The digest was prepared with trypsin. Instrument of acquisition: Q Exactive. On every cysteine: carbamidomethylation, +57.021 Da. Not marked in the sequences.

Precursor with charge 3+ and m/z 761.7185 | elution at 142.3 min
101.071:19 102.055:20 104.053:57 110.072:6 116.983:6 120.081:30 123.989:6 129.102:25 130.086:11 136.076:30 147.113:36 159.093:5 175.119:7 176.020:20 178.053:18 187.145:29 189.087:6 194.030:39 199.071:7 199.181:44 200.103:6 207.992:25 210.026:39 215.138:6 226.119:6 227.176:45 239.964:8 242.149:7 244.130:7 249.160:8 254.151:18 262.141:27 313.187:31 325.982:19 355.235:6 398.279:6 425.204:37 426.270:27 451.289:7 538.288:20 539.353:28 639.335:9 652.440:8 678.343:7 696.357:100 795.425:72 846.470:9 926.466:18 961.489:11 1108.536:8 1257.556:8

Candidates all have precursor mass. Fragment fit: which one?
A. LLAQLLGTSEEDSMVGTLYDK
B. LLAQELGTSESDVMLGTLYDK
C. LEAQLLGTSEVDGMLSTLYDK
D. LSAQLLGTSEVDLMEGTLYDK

A. Matched b and y fragment ions: 12 for A, 8 for B, 5 for C and 6 for D.

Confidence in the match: 0.99
Fragment matches:
147.113	y1+
262.141	y2+
425.204	y3+
538.288	y4+
639.335	y5+
696.357	y6+
795.425	y7+
926.466	y8+
227.176	b2+
426.270	b4+
539.353	b5+
652.440	b6+
129.102	y1-H2O+
130.086	y1-NH3+
244.130	y2-H2O+
678.343	y6-H2O+
199.181	a2+
398.279	a4+
187.145	internal TL-CO
189.087	internal TS
200.103	internal AQ
215.138	internal TL
242.149	internal QL
313.187	internal LAQ
355.235	internal QLL
101.071	imm. Q
102.055	imm. E
104.053	imm. M
136.076	imm. Y